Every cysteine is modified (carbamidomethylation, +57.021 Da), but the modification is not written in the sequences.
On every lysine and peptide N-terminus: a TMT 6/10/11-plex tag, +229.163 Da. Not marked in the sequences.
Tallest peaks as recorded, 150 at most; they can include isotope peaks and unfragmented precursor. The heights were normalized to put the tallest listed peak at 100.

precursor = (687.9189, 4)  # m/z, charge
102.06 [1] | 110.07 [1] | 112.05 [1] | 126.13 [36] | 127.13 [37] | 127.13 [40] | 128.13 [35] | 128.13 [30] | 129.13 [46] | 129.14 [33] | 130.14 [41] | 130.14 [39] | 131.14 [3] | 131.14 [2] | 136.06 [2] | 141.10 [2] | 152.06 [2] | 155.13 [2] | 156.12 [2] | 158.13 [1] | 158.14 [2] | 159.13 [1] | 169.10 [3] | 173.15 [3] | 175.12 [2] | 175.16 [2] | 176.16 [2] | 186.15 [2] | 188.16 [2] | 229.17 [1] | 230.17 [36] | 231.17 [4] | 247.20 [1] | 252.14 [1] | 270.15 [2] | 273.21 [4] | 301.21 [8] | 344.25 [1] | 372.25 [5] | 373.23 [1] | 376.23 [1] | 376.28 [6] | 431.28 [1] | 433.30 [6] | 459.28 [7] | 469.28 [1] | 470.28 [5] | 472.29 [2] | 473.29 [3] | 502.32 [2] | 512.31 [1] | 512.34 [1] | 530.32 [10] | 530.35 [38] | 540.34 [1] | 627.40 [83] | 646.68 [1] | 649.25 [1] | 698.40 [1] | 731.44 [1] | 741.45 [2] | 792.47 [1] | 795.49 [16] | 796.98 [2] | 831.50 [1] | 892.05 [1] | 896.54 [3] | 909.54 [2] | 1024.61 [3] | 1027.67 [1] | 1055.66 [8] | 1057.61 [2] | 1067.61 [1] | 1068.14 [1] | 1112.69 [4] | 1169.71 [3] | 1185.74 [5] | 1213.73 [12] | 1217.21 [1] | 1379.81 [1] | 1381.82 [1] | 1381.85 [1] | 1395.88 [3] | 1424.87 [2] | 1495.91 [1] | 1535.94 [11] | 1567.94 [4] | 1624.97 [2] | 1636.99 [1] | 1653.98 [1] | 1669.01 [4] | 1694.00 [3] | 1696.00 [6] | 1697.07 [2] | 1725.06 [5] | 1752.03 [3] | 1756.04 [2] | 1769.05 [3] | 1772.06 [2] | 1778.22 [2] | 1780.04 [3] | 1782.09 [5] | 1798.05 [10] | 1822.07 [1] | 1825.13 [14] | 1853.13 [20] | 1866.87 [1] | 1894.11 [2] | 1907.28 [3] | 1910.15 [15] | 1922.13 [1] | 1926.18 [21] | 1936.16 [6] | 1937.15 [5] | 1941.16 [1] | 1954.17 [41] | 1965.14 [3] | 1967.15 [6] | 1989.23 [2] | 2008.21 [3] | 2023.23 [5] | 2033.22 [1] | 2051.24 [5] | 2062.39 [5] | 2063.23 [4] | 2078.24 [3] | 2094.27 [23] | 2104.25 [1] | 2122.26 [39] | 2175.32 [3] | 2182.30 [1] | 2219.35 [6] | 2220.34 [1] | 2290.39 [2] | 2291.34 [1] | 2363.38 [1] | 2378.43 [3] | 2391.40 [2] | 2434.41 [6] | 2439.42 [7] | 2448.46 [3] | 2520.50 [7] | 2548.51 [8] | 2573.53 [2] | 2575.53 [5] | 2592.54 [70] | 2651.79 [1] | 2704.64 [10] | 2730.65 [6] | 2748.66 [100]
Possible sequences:
  AASAPAKGTPGKGATPAPPGK, 99%
PTMs: only the fixed ones
Monoisotopic mass: 2747.6469 Da
Precursor mass error: -0.2 ppm
Matched intensity: 75%
Bond coverage: 17 of 20
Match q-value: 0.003
Source protein: Treacle protein (TCOF1, Q13428)
Location: 302-322
Peak labels:
2748.66: parent
627.40: y4
129.13: reporter ion
1954.17: b15
130.14: reporter ion
127.13: reporter ion
2122.26: b17
130.14: reporter ion
530.35: y3
127.13: reporter ion
230.17: intact tag
126.13: reporter ion
128.13: reporter ion
129.14: reporter ion
128.13: reporter ion
2094.27: a17
1926.18: a15
1853.13: b14
795.49: y6
1825.13: a14
1213.73: b9
1535.94: y12
530.32: b4
1055.66: b7
301.21: b1
459.28: b3
376.28: y1
433.30: y2
1936.16: b15-H2O
1725.06: b12
2051.24: b16
1185.74: a9
372.25: b2
1782.09: b13
2023.23: a16
1112.69: b8
273.21: a1
231.17: intact tag isotope
896.54: y7
2448.46: y20
1024.61: y9
1694.00: y14
131.14: reporter ion
169.10: int AP
741.45: int PGKGAT
502.32: a4
2290.39: y18
131.14: reporter ion
1697.07: a12
141.10: int AP-CO
270.15: int ATP
1027.67: a7
2104.25: b17-H2O
344.25: a2
252.14: int PPG
512.31: b4-H2O
2033.22: b16-H2O
1636.99: y13
1381.85: y10
431.28: a3
512.34: y3-H2O

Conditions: Organism: Homo sapiens. Conditions of this sample: strain: iPSC line with NKX2-1 GFP and SFTPC tdTomato reporters; material: iPSC-derived alveolar epithelial type 2 cells; genotype: doxycycline-inducible KRAS G12D in AAVS1; extract: phosphopeptide enrichment; tmt mix: doxycycline vs vehicle. The digest was prepared with trypsin. Mass spectrometer: Q Exactive HF-X. The peak lists were processed by MaxQuant, which moves fragments of known charge to their 1+ m/z.